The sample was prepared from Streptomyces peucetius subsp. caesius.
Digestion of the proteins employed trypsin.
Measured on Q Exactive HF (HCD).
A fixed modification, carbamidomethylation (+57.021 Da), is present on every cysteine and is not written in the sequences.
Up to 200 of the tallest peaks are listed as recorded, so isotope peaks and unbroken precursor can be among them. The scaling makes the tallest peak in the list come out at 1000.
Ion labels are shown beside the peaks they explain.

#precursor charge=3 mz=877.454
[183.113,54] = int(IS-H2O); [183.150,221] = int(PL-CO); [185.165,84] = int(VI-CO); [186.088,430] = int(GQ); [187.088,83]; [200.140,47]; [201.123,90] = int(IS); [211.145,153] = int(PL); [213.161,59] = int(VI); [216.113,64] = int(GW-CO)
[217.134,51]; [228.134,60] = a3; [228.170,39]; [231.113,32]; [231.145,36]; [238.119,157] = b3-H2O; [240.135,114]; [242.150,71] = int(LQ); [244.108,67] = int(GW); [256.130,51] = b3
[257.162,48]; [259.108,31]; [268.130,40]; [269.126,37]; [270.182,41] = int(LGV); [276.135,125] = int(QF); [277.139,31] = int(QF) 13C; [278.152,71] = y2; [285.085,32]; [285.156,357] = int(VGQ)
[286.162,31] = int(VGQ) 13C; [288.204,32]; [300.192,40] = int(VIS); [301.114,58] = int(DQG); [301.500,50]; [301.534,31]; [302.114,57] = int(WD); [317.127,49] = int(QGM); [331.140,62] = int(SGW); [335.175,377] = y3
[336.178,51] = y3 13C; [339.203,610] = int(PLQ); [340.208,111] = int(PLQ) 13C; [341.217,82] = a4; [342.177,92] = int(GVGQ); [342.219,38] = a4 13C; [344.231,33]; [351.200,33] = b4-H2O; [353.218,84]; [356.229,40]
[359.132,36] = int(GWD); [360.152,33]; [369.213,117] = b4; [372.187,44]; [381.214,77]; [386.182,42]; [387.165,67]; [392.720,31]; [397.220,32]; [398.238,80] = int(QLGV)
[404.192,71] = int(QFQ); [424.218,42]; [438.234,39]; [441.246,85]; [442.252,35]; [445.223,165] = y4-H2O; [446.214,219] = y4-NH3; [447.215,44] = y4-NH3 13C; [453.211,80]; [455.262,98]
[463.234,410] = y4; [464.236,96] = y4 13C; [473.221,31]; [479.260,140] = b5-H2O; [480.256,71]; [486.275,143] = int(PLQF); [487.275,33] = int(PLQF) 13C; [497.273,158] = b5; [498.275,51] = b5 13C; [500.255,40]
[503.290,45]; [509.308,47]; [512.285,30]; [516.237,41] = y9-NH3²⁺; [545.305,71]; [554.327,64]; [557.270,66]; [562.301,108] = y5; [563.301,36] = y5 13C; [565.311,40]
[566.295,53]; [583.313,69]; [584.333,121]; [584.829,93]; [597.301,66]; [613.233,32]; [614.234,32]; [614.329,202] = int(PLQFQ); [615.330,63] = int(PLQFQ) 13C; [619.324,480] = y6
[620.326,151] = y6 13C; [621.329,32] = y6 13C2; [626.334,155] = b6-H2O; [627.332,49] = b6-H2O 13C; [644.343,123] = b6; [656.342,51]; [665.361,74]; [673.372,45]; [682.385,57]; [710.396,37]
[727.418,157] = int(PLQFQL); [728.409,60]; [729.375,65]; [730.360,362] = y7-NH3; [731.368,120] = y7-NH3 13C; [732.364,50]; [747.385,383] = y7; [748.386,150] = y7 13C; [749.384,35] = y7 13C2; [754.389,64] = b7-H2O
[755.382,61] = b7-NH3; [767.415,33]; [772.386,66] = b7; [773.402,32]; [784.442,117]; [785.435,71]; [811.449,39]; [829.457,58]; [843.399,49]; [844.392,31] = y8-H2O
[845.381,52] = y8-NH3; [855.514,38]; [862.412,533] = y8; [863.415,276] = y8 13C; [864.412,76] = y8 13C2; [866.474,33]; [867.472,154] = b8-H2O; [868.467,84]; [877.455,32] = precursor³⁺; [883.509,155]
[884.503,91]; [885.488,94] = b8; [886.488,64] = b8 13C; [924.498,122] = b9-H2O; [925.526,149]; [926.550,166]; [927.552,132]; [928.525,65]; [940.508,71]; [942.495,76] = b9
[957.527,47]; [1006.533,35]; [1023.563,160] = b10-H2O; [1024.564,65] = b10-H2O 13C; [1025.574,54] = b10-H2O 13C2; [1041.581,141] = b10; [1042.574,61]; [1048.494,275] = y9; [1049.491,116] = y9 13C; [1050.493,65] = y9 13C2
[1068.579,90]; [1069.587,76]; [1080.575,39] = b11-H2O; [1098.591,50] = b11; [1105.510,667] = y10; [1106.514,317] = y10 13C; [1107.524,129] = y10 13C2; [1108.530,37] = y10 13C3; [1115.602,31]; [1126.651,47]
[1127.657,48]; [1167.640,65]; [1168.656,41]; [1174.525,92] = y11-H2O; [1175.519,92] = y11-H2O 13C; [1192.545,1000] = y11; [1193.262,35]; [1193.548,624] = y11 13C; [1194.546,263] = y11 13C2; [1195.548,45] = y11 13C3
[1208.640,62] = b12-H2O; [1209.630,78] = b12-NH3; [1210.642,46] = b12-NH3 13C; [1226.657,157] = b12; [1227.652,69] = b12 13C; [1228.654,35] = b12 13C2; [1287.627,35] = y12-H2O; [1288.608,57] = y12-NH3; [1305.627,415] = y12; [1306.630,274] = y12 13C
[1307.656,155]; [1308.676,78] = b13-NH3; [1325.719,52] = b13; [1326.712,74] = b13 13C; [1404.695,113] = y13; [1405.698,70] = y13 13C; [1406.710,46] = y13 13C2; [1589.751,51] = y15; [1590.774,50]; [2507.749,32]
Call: GTPLQFQLGVGQVISGWDQGVQGMK - 99%
Monoisotopic mass: 2629.3323 Da
Explained intensity: 76%
Bonds covered: 21 of 24
Neutral mass: 2629.340 Da